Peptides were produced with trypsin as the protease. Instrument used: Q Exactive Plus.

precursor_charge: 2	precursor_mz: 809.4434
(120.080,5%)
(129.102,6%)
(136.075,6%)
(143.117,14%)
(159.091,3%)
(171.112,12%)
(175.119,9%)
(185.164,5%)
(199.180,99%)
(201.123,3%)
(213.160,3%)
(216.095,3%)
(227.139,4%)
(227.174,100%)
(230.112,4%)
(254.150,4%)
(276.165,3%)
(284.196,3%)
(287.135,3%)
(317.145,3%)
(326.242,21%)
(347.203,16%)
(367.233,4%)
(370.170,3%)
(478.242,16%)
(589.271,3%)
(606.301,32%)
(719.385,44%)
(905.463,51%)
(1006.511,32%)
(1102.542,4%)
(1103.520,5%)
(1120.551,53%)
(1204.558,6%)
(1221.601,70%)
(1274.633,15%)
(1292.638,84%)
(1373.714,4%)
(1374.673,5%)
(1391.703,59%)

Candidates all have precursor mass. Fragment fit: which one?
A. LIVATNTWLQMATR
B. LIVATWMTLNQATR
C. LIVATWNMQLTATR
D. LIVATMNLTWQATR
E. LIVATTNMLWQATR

Chosen: A (LIVATNTWLQMATR). Matched b and y ion counts: 14 for A, 9 for B, 9 for C, 9 for D and 10 for E.

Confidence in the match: secure, 99%
Peak assignments: 143.117: internal VA-CO, 159.091: immonium W, 171.112: internal VA, 175.119: y(1), 185.164: internal IV-CO, 199.180: a(2), 213.160: internal IV, 216.095: internal TN, 227.174: b(2), 276.165: y(2), 284.196: internal IVA, 287.135: internal ATN, 317.145: internal TNT, 326.242: b(3), 347.203: y(3), 478.242: y(4), 589.271: y(5)-NH3, 606.301: y(5), 719.385: y(6), 905.463: y(7), 1006.511: y(8), 1102.542: y(9)-H2O, 1103.520: y(9)-NH3, 1120.551: y(9), 1221.601: y(10), 1274.633: y(11)-H2O, 1292.638: y(11), 1374.673: y(12)-NH3, 1391.703: y(12)